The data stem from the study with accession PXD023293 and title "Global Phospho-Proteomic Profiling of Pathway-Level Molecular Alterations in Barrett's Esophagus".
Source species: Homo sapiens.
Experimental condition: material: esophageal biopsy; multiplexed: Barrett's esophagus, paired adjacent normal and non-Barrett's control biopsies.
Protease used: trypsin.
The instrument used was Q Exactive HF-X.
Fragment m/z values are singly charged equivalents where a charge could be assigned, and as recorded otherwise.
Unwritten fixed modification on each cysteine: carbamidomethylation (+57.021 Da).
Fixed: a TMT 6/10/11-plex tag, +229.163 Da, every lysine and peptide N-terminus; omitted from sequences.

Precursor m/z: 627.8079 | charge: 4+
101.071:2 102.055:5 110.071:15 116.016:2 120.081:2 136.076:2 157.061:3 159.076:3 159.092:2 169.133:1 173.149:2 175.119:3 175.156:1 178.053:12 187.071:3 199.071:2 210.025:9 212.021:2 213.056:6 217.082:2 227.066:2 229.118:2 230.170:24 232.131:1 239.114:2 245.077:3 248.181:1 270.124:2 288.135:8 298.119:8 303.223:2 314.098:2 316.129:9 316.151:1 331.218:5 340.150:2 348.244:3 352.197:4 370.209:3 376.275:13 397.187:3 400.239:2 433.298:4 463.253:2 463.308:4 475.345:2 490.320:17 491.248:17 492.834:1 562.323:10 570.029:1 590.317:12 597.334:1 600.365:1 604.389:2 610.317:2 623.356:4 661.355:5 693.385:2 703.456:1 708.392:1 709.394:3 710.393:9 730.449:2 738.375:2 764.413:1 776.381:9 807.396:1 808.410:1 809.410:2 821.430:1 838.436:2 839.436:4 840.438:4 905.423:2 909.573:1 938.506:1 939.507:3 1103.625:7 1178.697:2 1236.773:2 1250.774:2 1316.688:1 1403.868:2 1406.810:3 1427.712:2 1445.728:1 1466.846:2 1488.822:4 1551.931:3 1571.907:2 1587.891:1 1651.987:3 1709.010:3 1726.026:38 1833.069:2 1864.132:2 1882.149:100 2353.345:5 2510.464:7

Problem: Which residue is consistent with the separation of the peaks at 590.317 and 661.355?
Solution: The observed gap, 71.038, agrees with the residue mass of alanine (A), 71.037.

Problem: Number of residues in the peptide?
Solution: A total of 18 residues.

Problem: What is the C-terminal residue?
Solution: It is leucine or isoleucine (L/I).

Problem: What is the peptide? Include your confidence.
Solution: TCVADESAENCDKSLHTL
P(correct): 0.99

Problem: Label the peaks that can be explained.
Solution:
370.209 → y3
1316.688 → y9
1445.728 → y10
331.218 → b1
491.248 → b2
590.317 → b3
661.355 → b4
776.381 → b5
905.423 → b6
352.197 → y3-H2O
909.573 → y6-H2O
1427.712 → y10-H2O
303.223 → a1
463.253 → a2
562.323 → a3
102.055 → E immonium
110.071 → H immonium
230.170 → intact tag

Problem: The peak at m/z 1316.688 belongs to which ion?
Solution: The peak at m/z 1316.688 is y9: the last 9 residues (NCDKSLHTL), charge 1+.

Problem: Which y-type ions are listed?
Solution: y3, y9 and y10.

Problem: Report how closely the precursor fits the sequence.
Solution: The theoretical m/z is 627.8082, which gives an error of -0.5 ppm.

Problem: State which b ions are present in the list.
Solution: b1, b2, b3, b4, b5 and b6.